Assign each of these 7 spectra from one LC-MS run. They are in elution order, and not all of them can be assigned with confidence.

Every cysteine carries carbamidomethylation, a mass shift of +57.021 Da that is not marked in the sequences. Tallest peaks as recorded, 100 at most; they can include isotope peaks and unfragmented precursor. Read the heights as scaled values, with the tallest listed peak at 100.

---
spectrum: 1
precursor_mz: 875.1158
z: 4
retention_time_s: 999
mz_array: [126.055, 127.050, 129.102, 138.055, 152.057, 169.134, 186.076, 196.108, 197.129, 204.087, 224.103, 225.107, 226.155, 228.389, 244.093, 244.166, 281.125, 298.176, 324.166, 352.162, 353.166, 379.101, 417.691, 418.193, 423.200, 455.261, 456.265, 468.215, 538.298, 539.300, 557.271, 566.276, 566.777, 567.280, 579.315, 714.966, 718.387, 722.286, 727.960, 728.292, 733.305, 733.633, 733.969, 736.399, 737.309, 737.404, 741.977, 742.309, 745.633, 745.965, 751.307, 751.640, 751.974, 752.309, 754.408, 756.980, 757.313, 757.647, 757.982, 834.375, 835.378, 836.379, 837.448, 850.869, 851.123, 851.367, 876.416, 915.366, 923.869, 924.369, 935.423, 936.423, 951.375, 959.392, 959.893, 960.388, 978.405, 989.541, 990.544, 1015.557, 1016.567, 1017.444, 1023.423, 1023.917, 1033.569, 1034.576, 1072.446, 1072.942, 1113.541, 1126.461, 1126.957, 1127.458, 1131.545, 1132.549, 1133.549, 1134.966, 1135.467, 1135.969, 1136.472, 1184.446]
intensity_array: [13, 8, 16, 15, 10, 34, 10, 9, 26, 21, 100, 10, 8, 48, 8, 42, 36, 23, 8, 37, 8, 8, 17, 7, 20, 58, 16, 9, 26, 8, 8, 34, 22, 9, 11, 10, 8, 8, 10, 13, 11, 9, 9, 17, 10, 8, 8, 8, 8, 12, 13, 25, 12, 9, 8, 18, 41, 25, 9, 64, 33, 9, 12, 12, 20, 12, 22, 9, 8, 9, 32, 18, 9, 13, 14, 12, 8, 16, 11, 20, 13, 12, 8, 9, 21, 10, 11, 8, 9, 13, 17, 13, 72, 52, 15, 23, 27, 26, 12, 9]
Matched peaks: none
ID: not identified

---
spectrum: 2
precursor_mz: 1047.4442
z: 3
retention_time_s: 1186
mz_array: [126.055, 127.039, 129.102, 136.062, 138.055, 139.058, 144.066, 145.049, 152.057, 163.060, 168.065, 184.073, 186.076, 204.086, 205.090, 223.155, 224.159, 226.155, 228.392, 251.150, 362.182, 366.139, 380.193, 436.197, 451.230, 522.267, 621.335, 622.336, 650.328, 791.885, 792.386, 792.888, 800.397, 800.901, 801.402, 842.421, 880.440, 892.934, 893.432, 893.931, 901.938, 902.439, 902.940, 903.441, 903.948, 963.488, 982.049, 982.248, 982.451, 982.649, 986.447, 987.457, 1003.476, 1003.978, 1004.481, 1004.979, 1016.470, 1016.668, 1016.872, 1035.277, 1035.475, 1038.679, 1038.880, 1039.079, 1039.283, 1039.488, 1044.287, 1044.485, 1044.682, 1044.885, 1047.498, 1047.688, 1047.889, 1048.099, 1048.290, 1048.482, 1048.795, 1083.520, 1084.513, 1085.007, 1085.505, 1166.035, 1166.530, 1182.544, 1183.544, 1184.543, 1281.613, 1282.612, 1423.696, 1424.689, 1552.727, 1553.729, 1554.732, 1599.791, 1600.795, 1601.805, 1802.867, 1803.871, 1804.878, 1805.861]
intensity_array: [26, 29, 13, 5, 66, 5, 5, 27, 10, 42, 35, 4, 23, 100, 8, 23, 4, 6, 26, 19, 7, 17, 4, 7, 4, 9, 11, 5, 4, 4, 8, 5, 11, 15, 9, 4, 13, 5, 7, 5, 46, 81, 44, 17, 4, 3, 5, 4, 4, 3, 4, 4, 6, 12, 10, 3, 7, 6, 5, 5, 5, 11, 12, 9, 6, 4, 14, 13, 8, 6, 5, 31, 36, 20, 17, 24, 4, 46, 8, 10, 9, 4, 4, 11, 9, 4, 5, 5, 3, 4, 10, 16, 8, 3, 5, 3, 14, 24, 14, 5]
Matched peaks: HexNAc = 204.086; Y1 2+ M+1 = 902.439; HexNAc fragment = 138.055; Y1 2+ = 901.938; Y1 2+ M+2 = 902.940; HexNAc-2H2O = 168.065; Y1 M+1 = 1803.871; a2 = 223.155; HexNAc-H2O = 186.076; b2 = 251.150; HexHexNAc = 366.139; Y1 2+ M+3 = 903.441; Y0 2+ M+1 = 800.901; Y1 = 1802.867; Y1 M+2 = 1804.878; Y2 2+ M+1 = 1003.978; Y0 2+ = 800.397; b6 = 621.335; Y2 2+ M+2 = 1004.481; b5 = 522.267; Y0 2+ M+2 = 801.402; HexNAc M+1 = 205.090; y3 = 436.197; b3-H2O = 362.182; Y2 2+ = 1003.476; Y0 M+1 = 1600.795; HexNAc fragment = 144.066; HexNAc fragment M+1 = 139.058; b6 M+1 = 622.336; b4 = 451.230; b3 = 380.193; y5 = 650.328; a2 M+1 = 224.159; Y0 = 1599.791; Y2 2+ M+3 = 1004.979; Y0 M+2 = 1601.805
ID: HIEAAVGSN[Glycan:HexNAc2Hex7]ATITCR, high

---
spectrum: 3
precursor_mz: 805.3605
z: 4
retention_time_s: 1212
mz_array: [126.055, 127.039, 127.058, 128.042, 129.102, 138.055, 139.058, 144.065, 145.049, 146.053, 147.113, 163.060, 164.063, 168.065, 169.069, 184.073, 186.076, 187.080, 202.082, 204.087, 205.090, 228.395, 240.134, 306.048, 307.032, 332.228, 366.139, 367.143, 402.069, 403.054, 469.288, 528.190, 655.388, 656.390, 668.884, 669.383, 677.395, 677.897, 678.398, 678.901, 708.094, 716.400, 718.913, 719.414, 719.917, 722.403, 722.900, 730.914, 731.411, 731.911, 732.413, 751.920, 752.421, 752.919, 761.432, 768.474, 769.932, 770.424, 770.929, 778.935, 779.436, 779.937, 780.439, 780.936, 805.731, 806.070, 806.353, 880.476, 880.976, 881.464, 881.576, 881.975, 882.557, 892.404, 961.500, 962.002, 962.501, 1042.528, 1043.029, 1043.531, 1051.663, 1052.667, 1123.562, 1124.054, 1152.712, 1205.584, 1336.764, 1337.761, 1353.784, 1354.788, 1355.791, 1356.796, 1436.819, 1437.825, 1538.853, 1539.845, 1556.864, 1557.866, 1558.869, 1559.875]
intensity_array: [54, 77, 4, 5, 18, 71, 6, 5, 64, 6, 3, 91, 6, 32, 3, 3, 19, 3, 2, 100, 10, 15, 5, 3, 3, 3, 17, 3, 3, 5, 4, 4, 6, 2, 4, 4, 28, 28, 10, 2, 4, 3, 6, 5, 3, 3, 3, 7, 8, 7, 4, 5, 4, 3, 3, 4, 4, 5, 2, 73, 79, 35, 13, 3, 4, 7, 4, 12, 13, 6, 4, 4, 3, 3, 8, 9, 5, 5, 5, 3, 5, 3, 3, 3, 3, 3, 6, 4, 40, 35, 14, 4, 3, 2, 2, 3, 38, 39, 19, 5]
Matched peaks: HexNAc = 204.087; Y1 2+ M+1 = 779.436; Y1 2+ = 778.935; HexNAc fragment = 138.055; Y0 = 1353.784; Y1 M+1 = 1557.866; Y1 = 1556.864; Y0 M+1 = 1354.788; Y1 2+ M+2 = 779.937; HexNAc-2H2O = 168.065; Y0 2+ M+1 = 677.897; Y0 2+ = 677.395; HexNAc-H2O = 186.076; Y1 M+2 = 1558.869; y1-H2O = 129.102; HexHexNAc = 366.139; Y0 M+2 = 1355.791; Y1 2+ M+3 = 780.439; Y2 2+ M+1 = 880.976; Y2 2+ = 880.476; Y0 2+ M+2 = 678.398; HexNAc M+1 = 205.090; Y3 2+ M+1 = 962.002; Y3 2+ = 961.500; HexNAc fragment M+1 = 139.058; y6 = 655.388; Y3 2+ M+2 = 962.501; y10 = 1051.663; Y1 M+3 = 1559.875; HexNAc fragment = 144.065; Y4 2+ = 1042.528; Y4 2+ M+1 = 1043.029; Y0 M+3 = 1356.796; y7 = 768.474; y4 = 469.288; Hex2HexNAc = 528.190; y1 = 147.113; Y4 2+ M+2 = 1043.531; y11 = 1152.712; Y5 2+ M+1 = 1124.054; y3 = 332.228; HexNAc-2H2O M+1 = 169.069; y10 M+1 = 1052.667; HexNAc-H2O M+1 = 187.080; HexHexNAc M+1 = 367.143; Y5 2+ = 1123.562; b2-H2O = 184.073; b2 = 202.082; Y0 2+ M+3 = 678.901; y6 M+1 = 656.390
ID: N[Glycan:HexNAc2Hex9]STGLLLSVHGKK, high

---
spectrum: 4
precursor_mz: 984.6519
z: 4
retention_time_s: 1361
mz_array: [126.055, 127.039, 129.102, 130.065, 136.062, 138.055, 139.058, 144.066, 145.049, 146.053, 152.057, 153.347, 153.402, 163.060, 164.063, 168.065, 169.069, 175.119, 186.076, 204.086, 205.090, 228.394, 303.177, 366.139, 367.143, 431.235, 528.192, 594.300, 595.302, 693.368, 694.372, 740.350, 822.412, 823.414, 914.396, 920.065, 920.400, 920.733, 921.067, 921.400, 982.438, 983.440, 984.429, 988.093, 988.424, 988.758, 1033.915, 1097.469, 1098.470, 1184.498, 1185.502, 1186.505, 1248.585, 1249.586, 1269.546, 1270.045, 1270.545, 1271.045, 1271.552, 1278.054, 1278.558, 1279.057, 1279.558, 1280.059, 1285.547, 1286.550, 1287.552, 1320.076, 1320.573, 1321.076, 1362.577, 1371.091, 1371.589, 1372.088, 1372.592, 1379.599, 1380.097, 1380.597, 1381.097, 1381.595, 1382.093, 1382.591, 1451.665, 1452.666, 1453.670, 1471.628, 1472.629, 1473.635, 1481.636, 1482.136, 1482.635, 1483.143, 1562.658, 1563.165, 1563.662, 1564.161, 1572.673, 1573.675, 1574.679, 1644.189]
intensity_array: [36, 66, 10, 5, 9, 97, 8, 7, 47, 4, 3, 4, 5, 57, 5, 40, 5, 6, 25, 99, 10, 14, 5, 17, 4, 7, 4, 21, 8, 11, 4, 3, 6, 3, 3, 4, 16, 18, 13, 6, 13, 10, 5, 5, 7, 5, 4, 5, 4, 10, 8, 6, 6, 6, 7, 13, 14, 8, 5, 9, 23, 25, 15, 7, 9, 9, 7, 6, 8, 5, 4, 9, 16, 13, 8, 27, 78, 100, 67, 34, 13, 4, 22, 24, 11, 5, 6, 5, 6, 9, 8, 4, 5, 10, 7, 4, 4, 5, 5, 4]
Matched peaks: Y1 2+ M+2 = 1380.597; HexNAc = 204.086; HexNAc fragment = 138.055; Y1 2+ M+1 = 1380.097; Y1 2+ M+3 = 1381.097; HexNAc-2H2O = 168.065; Y1 2+ = 1379.599; Y0 2+ M+2 = 1279.057; HexNAc-H2O = 186.076; Y0 2+ M+1 = 1278.558; y4 = 594.300; Y1 3+ M+2 = 920.733; HexHexNAc = 366.139; Y1 3+ M+1 = 920.400; Y0 2+ M+3 = 1279.558; Y1 3+ M+3 = 921.067; y7 = 982.438; y5 = 693.368; HexNAc M+1 = 205.090; y9 = 1184.498; y7 M+1 = 983.440; y10 M+1 = 1286.550; y10 = 1285.547; Y0 2+ = 1278.054; HexNAc fragment M+1 = 139.058; y9 M+1 = 1185.502; y4 M+1 = 595.302; y3 = 431.235; HexNAc fragment = 144.066; y10 M+2 = 1287.552; y1 = 175.119; y6 = 822.412; y9 M+2 = 1186.505; y11 M+1 = 1472.629; b13 M+1 = 1574.679; b13 = 1573.675; y11 = 1471.628; y2 = 303.177; y11 M+2 = 1473.635; y8 = 1097.469; HexNAc-2H2O M+1 = 169.069; HexHexNAc M+1 = 367.143; y5 M+1 = 694.372; Hex2HexNAc = 528.192; y8 M+1 = 1098.470; Y1 3+ = 920.065; y12 = 1572.673; y6 M+1 = 823.414; b6 = 740.350
ID: KVCTNHN[Glycan:HexNAc2Hex6]ETWTSDCEVYQQR picked at isotope +2, high

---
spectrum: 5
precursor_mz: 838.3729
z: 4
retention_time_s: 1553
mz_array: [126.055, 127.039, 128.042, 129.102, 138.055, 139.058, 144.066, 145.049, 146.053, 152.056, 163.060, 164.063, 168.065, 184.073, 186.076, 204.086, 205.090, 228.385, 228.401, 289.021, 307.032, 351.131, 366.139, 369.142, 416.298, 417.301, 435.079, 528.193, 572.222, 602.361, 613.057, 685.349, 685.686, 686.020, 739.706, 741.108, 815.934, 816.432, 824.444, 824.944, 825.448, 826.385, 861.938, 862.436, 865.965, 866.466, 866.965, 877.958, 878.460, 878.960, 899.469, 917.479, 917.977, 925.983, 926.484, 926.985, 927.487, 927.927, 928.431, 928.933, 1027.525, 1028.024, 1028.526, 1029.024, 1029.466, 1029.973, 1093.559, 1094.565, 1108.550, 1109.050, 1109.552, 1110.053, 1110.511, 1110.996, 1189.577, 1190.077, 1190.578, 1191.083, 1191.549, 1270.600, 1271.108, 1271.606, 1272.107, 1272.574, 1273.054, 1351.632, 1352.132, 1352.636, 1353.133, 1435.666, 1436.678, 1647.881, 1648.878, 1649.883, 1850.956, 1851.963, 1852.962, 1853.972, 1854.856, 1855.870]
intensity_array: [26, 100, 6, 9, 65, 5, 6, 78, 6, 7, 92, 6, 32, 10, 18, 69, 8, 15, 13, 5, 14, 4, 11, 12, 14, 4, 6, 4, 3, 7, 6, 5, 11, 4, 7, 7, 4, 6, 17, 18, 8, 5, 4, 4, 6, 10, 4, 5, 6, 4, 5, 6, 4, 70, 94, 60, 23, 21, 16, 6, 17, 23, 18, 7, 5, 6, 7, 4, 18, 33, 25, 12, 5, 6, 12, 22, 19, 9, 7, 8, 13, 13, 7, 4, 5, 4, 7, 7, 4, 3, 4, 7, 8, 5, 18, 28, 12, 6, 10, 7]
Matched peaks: Y1 2+ M+1 = 926.484; Y1 2+ = 925.983; HexNAc = 204.086; HexNAc fragment = 138.055; Y1 2+ M+2 = 926.985; Y3 2+ M+1 = 1109.050; HexNAc-2H2O = 168.065; Y1 M+1 = 1851.963; Y3 2+ M+2 = 1109.552; Y1 2+ M+3 = 927.487; Y2 2+ M+1 = 1028.024; Y4 2+ M+1 = 1190.077; Y4 2+ M+2 = 1190.578; Y1 = 1850.956; Y3 2+ = 1108.550; Y0 2+ M+1 = 824.944; HexNAc-H2O = 186.076; Y2 2+ M+2 = 1028.526; Y0 2+ = 824.444; Y2 2+ = 1027.525; y3 = 416.298; Y5 2+ M+1 = 1271.108; Y5 2+ M+2 = 1271.606; Y4 2+ = 1189.577; Y3 2+ M+3 = 1110.053; Y1 M+2 = 1852.962; HexHexNAc = 366.139; Y2 3+ M+1 = 685.686; y1-H2O = 129.102; Y4 2+ M+3 = 1191.083; Y5 2+ = 1270.600; Y0 2+ M+2 = 825.448; HexNAc M+1 = 205.090; Y0 M+1 = 1648.878; Y0 = 1647.881; y9 = 1093.559; y5 = 602.361; Y5 2+ M+3 = 1272.107; Y2 2+ M+3 = 1029.024; Y1 M+3 = 1853.972; HexNAc fragment = 144.066; Y2 3+ = 685.349; HexNAc fragment M+1 = 139.058; Y0 M+2 = 1649.883; y9 M+1 = 1094.565; Y2 3+ M+2 = 686.020; y3 M+1 = 417.301; Hex2HexNAc = 528.193
ID: KAAAN[Glycan:HexNAc2Hex8]VTQFDADLRK, high

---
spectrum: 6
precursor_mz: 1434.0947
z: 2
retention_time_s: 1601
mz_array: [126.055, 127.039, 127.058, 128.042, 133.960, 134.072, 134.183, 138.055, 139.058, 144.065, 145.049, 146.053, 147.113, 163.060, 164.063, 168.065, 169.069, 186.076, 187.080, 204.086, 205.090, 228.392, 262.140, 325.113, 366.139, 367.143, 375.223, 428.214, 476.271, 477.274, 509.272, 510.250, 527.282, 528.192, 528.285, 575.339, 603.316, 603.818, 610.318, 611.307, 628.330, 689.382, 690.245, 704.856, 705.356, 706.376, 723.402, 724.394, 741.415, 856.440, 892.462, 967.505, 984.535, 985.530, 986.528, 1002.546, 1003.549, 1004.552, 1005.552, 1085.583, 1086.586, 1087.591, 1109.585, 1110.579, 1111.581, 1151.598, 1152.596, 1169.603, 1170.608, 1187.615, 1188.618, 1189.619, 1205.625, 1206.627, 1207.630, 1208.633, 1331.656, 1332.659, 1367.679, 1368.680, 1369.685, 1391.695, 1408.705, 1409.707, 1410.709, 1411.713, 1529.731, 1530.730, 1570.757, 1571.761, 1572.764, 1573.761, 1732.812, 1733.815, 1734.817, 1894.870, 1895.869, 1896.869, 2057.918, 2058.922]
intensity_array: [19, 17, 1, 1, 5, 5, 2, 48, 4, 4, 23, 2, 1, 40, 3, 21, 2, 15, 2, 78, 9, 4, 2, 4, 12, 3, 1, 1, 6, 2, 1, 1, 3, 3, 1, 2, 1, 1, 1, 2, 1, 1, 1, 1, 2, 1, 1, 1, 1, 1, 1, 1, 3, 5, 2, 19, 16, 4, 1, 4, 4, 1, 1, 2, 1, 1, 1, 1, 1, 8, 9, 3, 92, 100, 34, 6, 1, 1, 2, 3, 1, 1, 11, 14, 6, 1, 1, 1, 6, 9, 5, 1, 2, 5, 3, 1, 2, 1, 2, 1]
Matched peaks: Y1 M+1 = 1206.627; Y1 = 1205.625; HexNAc = 204.086; HexNAc fragment = 138.055; Y1 M+2 = 1207.630; HexNAc-2H2O = 168.065; Y0 = 1002.546; Y0 M+1 = 1003.549; HexNAc-H2O = 186.076; Y2 M+1 = 1409.707; HexHexNAc = 366.139; Y2 = 1408.705; Y3 M+1 = 1571.761; HexNAc M+1 = 205.090; y4 = 476.271; Y1 M+3 = 1208.633; Y2 M+2 = 1410.709; Y3 = 1570.757; Y3 M+2 = 1572.764; Y4 M+1 = 1733.815; HexNAc fragment M+1 = 139.058; Y0 M+2 = 1004.552; HexNAc fragment = 144.065; b5 = 527.282; Hex2HexNAc = 528.192; HexHexNAc M+1 = 367.143; Y4 M+2 = 1734.817; Y4 = 1732.812; HexNAc-2H2O M+1 = 169.069; y5 = 575.339; y4 M+1 = 477.274; HexNAc-H2O M+1 = 187.080; y2 = 262.140; b6-NH3 = 611.307; Y0 M+3 = 1005.552; b6-H2O = 610.318; Y2 M+3 = 1411.713; b7-NH3 = 724.394; b6 = 628.330; y3 = 375.223; b4 = 428.214; b5-H2O = 509.272; b7 = 741.415; b8 = 856.440; Y1 2+ = 603.316; b7-H2O = 723.402; Y3 M+3 = 1573.761; Y1 2+ M+1 = 603.818; b5 M+1 = 528.285
ID: EALN[Glycan:HexNAc2Hex9]VTLDK, high

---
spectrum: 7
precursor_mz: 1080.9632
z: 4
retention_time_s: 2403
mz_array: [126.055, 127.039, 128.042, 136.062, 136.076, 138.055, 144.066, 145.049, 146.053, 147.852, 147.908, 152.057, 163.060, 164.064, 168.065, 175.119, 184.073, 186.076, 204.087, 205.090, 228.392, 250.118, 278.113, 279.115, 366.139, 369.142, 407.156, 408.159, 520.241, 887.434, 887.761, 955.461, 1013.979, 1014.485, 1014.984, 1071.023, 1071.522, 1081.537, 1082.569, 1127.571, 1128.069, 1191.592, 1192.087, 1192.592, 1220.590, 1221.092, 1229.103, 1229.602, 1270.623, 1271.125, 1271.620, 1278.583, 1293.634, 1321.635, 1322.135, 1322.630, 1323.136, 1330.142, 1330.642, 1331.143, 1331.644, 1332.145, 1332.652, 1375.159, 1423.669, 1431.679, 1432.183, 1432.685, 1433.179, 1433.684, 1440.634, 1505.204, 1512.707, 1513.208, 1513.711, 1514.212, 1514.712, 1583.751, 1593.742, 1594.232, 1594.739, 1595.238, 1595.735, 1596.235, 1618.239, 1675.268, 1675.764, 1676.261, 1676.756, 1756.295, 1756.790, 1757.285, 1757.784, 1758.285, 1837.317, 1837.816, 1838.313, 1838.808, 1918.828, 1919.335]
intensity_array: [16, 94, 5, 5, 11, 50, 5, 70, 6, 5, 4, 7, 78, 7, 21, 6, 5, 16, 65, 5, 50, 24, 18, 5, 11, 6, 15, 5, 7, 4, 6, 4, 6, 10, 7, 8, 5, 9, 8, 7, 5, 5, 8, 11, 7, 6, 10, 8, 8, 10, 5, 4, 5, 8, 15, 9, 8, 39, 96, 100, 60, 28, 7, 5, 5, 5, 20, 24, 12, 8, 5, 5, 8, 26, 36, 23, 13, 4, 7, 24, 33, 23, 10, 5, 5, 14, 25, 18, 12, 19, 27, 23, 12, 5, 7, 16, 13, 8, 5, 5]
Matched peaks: Y1 2+ M+2 = 1331.143; Y1 2+ M+1 = 1330.642; HexNAc = 204.087; Y1 2+ M+3 = 1331.644; HexNAc fragment = 138.055; Y1 2+ = 1330.142; Y3 2+ M+2 = 1513.711; Y4 2+ M+2 = 1594.739; Y3 2+ M+1 = 1513.208; Y4 2+ M+1 = 1594.232; a2 = 250.118; Y3 2+ M+3 = 1514.212; Y4 2+ M+3 = 1595.238; HexNAc-2H2O = 168.065; b2 = 278.113; HexNAc-H2O = 186.076; b3 = 407.156; HexHexNAc = 366.139; Imm-Y = 136.076; Y3 2+ = 1512.707; b4 = 520.241; Y4 2+ = 1593.742; y1 = 175.119; HexNAc fragment = 144.066; b3 M+1 = 408.159; HexNAc M+1 = 205.090; Y2 2+ = 1431.679; b2 M+1 = 279.115
ID: NYELITGYQN[Glycan:HexNAc2Hex9]NTHTTVEFRR, high

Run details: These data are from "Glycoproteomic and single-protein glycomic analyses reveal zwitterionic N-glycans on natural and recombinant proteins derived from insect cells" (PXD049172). The study covers Spodoptera frugiperda and Trichoplusia ni. Qualitative glycoproteomic survey of the native N-glycoproteome of insect cell lines used for recombinant protein production, looking for non-human glycan features such as phosphorylcholine and glucuronic acid. Whole-cell tryptic digests were enriched for glycopeptides by ion-pairing HILIC, and individual fractions were analysed by LC-MS/MS. These runs are fractions of a single pooled Sf9 sample. Sf9 cells grown 4 days in plain IPL-41 medium, lysed in urea, reduced, alkylated and trypsin-digested; C18-SPE cleanup, then IP-HILIC (TSK-Amide 80) glycopeptide fractionation; data-dependent nanoLC-ESI-MS/MS on an Orbitrap Exploris 480. Conditions of this sample: strain: Sf9; material: whole cell lysate; medium: IPL-41 medium without additives; time: 4 days; extract: tryptic glycopeptides, IP-HILIC enriched; fraction: IP-HILIC fraction 37. Proteins were subjected to digestion with trypsin. Instrument = Orbitrap Exploris 480.